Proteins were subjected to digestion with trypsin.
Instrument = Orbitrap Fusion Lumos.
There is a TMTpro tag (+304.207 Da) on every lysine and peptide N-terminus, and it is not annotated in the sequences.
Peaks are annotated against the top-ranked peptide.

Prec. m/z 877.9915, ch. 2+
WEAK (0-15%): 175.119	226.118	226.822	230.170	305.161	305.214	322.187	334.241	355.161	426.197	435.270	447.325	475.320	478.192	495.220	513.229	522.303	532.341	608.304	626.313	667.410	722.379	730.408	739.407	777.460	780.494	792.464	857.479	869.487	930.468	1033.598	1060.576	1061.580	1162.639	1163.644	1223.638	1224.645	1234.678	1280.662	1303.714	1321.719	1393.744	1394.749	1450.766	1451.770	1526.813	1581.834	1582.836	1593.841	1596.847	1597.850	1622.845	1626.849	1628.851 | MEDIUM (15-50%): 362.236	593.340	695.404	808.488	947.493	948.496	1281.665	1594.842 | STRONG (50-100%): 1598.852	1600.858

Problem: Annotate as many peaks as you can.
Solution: 808.49 b5, 695.40 b4, 948.50 y8 M+1, 947.49 y8, 593.34 y5, 362.24 b1, 475.32 b2, 532.34 b3, 1280.66 y11, 175.12 y1, 355.16 int(PQE), 447.33 a2, 667.41 a4, 426.20 int(PQEA), 1060.58 y9, 305.16 y2-NH3, 930.47 y8-NH3, 780.49 a5, 305.21 tag ion, 322.19 y2, 522.30 y4, 513.23 int(PQEAS), 1163.64 b8 M+1, 1162.64 b8, 1033.60 b7, 435.27 y3, 1393.74 y12, 1223.64 y10, 722.38 y6, 626.31 int(PQEASI), 334.24 a1

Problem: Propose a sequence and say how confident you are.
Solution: GIGYLPQEASIFR (99%)

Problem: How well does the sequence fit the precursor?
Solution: A theoretical m/z of 877.9917 puts the error at -0.2 ppm.

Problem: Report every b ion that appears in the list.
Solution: b1, b2, b3, b4, b5, b7 and b8.

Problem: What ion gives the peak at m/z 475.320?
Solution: The ion b2 gives the peak at m/z 475.320; it corresponds to the first 2 residues (GI), charge 1+.

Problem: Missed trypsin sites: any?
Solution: Zero missed sites.